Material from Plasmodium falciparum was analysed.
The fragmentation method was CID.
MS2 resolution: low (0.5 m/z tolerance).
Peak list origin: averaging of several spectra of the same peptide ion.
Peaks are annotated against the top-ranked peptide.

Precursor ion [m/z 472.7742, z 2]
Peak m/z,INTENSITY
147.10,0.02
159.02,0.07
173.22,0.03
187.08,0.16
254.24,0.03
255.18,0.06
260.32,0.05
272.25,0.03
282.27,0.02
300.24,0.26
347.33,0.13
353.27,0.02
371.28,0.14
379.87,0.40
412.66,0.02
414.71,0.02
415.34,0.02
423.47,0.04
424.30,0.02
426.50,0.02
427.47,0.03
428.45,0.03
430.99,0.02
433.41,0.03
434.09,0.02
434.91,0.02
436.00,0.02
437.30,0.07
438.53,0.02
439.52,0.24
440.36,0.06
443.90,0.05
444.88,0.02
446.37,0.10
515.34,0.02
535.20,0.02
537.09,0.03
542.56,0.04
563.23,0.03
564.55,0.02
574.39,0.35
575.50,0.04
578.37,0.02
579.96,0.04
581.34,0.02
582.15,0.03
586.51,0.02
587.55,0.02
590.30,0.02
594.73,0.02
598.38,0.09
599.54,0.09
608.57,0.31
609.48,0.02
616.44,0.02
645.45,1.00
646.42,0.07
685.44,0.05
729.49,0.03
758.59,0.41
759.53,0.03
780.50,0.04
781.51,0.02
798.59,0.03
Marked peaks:
- 147.10: y1
- 187.08: b2
- 260.32: y2
- 272.25: a3
- 282.27: b3-H2O
- 300.24: b3
- 347.33: y3
- 353.27: b4-H2O
- 371.28: b4
- 379.87: y7^2+
- 415.34: y8^2+
- 428.45: y4-H2O
- 446.37: y4
- 574.39: y5
- 575.50: y5 M+1
- 581.34: b6-NH3
- 598.38: b6
- 645.45: y6
- 646.42: y6 M+1
- 685.44: b7
- 758.59: y7
- 759.53: y7 M+1
- 780.50: b8-H2O
- 798.59: b8
Peptide: DALAQVSLK, 99%
Modified residues: none
Share of listed intensity explained: 67%
Residues the ladder does not order: none